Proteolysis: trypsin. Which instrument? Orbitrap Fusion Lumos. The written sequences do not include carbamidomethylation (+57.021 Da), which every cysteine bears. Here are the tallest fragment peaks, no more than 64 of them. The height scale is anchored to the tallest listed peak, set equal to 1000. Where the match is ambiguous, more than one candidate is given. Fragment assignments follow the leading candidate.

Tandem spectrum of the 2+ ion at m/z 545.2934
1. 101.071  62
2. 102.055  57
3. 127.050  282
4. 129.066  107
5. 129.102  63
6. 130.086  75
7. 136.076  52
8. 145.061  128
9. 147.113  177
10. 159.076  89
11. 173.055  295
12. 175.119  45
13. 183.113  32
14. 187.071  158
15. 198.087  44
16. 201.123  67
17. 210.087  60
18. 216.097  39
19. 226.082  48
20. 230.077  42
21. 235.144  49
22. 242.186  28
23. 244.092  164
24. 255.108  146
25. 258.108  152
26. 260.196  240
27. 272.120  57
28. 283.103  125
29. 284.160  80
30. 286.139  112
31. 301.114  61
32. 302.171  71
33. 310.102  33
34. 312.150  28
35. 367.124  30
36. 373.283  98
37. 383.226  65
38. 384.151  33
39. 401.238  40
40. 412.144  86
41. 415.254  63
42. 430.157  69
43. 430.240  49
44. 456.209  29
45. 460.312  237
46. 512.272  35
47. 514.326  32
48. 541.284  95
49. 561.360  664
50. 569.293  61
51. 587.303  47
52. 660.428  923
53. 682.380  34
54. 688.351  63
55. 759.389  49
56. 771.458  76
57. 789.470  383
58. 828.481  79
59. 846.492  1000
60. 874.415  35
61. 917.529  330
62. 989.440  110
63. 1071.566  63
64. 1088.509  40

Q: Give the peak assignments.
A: {"147.113": "y1", "260.196": "y2", "373.283": "y3", "460.312": "y4", "561.360": "y5", "660.428": "y6", "789.470": "y7", "846.492": "y8", "917.529": "y9", "173.055": "b2", "244.092": "b3", "301.114": "b4", "430.157": "b5", "129.102": "y1-H2O", "130.086": "y1-NH3", "242.186": "y2-H2O", "771.458": "y7-H2O", "828.481": "y8-H2O", "226.082": "b3-H2O", "283.103": "b4-H2O", "412.144": "b5-H2O", "145.061": "a2", "216.097": "a3", "101.071": "int(AG-CO)", "129.066": "int(AG)", "159.076": "int(DA-CO)", "183.113": "int(VT-H2O)", "187.071": "int(DA)", "201.123": "int(VT)", "258.108": "int(AGE)", "284.160": "int(TSL-H2O)", "286.139": "int(GEV)", "302.171": "int(TSL)", "401.238": "int(VTSL)", "415.254": "int(TSLL)", "102.055": "E immonium"}

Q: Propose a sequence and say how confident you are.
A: {"GDAGEVTSLLK": "confident, 99%"}

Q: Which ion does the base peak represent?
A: You are looking at y8 at m/z 846.492, which corresponds to the last 8 residues (GEVTSLLK), charge 1+.

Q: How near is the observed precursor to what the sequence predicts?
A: The deviation from the calculated m/z of 545.2930 is +0.8 ppm.